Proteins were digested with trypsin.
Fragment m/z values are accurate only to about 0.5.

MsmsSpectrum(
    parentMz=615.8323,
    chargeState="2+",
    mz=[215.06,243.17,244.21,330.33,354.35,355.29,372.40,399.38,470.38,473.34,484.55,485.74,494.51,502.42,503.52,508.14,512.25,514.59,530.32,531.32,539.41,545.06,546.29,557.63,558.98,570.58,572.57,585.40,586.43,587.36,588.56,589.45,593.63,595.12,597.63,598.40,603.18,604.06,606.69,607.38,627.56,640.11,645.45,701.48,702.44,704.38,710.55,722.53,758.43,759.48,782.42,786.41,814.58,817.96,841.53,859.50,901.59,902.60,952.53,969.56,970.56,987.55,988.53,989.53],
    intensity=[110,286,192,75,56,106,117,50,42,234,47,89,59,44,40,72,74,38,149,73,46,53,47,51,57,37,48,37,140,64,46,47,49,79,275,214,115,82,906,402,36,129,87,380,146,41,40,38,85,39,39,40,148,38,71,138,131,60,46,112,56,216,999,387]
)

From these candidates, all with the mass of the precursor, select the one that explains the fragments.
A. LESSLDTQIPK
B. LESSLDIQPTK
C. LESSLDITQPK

Answer: C (LESSLDITQPK). b and y ions matched: 14 for A, 13 for B and 17 for C.

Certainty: 99%
Annotated peaks: {"y2": 244.21, "y3": 372.40, "y4": 473.34, "y5": 586.43, "y6": 701.48, "y7": 814.58, "y8": 901.59, "y9": 988.53, "b2": 243.17, "b3": 330.33, "b5": 530.32, "b6": 645.45, "b7": 758.43, "b8": 859.50, "b9": 987.55, "y3-H2O": 354.35, "y3-NH3": 355.29, "b5-H2O": 512.25, "b8-H2O": 841.53, "b9-H2O": 969.56, "a2": 215.06, "precursor-H2O²⁺": 606.69, "y5 iso1": 587.36, "y6 iso1": 702.44, "b7 iso1": 759.48, "y8 iso1": 902.60, "y9 iso1": 989.53}